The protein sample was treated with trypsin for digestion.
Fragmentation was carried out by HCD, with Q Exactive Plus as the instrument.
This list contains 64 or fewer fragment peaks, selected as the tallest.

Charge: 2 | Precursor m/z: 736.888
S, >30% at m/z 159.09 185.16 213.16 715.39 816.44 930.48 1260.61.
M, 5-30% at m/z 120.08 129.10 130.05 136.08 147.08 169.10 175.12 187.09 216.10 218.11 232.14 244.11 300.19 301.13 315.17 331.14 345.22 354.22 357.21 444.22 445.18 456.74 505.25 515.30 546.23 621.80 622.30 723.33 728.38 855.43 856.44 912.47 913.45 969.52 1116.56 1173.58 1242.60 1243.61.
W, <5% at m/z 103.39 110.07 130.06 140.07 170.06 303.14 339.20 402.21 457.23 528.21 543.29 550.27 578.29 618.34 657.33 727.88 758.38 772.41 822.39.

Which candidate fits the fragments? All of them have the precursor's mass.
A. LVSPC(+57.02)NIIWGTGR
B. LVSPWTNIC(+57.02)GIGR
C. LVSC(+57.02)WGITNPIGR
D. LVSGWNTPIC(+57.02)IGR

Best fit: D
Looking at matched b and y ions, we get 6 for A, 7 for B, 7 for C and 18 for D.

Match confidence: very high, 99%
What each peak is: 175.12 y1+ | 232.14 y2+ | 345.22 y3+ | 505.25 y4+ | 618.34 y5+ | 715.39 y6+ | 816.44 y7+ | 930.48 y8+ | 1116.56 y9+ | 1173.58 y10+ | 1260.61 y11+ | 213.16 b2+ | 300.19 b3+ | 357.21 b4+ | 543.29 b5+ | 657.33 b6+ | 758.38 b7+ | 855.43 b8+ | 912.47 y8-H2O+ | 913.45 y8-NH3+ | 456.74 y8-H2O++ | 457.23 y8-NH3++ | 550.27 y9-NH3++ | 578.29 y10-H2O++ | 1242.60 y11-H2O+ | 621.80 y11-H2O++ | 622.30 y11-NH3++ | 339.20 b4-H2O+ | 185.16 a2+ | 515.30 a5+ | 727.88 parent-H2O++ | 728.38 parent-NH3++ | 216.10 internal-NT | 244.11 internal-GW | 301.13 internal-WN | 331.14 internal-SGW | 445.18 internal-SGWN | 159.09 imm(W) | 1243.61 y11-H2O+ iso1